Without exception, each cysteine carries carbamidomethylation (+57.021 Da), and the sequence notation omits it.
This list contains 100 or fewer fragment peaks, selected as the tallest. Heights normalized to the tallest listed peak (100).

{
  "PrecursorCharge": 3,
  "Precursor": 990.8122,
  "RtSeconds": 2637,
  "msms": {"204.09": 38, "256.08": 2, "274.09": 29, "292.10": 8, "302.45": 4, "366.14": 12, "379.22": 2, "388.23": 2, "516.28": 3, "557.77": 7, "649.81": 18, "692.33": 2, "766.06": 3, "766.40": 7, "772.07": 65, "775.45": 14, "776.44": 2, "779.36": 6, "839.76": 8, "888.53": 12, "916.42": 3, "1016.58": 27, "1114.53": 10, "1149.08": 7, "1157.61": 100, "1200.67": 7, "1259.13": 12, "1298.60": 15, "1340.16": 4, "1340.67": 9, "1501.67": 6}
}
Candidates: unassigned

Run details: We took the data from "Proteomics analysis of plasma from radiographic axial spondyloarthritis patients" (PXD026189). Species: Homo sapiens. Sample conditions: material: depleted plasma; treatment: adalimumab; clinical group: axial spondyloarthritis, responder. Protease used: trypsin. What were the spectra measured on? Q Exactive HF.